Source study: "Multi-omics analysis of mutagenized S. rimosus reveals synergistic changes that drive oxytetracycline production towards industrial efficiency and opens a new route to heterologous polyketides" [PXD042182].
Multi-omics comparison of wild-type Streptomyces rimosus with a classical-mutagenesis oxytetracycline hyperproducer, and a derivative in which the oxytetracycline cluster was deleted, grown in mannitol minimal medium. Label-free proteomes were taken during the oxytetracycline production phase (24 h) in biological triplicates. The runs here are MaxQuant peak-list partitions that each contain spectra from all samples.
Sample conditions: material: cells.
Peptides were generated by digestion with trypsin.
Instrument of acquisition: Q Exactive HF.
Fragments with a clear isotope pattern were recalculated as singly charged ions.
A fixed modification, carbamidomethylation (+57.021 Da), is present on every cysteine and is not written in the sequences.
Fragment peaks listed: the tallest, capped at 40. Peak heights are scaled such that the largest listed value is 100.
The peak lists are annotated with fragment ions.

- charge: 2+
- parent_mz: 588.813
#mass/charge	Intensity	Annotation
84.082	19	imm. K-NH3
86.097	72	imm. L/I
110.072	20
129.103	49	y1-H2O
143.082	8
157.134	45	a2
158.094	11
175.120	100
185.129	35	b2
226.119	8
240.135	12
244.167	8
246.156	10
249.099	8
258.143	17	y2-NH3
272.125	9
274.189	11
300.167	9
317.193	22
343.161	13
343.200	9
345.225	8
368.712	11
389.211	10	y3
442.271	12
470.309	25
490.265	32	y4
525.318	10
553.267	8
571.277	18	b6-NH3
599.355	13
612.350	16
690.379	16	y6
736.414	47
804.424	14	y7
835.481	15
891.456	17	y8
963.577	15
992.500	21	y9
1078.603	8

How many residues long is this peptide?
11 amino acid residues.

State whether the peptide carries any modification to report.
No modifications to list.

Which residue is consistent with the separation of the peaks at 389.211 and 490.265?
They sit 101.054 apart, and that matches threonine (T) (residue mass 101.048).

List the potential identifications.
LATSNTVTNQK (prob. 0.99)

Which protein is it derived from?
Endolytic murein transglycosylase (mltG, A0ABY3ZBS4), residues 506 to 516.

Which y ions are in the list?
y3, y4, y6, y7, y8 and y9.

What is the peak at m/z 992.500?
The ion at m/z 992.500 is y9, corresponding to the last 9 residues (TSNTVTNQK), charge 1+.

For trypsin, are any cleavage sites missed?
Zero missed sites.